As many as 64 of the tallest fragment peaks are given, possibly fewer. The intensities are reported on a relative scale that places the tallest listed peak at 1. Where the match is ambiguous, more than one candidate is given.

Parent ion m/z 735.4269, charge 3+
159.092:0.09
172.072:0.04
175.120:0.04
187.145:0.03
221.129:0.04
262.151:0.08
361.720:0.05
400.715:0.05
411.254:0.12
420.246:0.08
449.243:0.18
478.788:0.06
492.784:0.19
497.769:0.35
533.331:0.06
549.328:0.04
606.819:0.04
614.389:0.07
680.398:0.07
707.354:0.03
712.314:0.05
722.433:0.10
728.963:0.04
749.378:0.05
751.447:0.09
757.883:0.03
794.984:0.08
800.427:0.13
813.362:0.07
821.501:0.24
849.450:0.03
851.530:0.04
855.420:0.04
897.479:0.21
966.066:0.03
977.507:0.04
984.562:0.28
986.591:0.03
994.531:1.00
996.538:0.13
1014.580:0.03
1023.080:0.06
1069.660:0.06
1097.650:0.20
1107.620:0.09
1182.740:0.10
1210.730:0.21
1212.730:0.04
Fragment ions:
- y1, 175.120
- y2, 262.151
- y7, 800.427
- y7^2+, 400.715
- y8, 897.479
- y8^2+, 449.243
- y9, 994.531
- y9^2+, 497.769
- y10, 1107.620
- b7, 722.433
- b7^2+, 361.720
- b8, 821.501
- b8^2+, 411.254
- b9, 984.562
- b9^2+, 492.784
- b10, 1097.650
- b10^2+, 549.328
- b11, 1210.730
- b14^2+, 751.447
- y9-NH3, 977.507
- a11, 1182.740
Leading candidate: GLVRAPQVYILPPPAEQLSR (almost certain)
Elemental formula: C101H166N28O27
Error: +5.1 ppm
Intensity explained: 73%
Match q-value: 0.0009

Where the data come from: The material is from Mus musculus. Conditions of this sample: material: brain. Digestion protease: trypsin. Run on Q Exactive.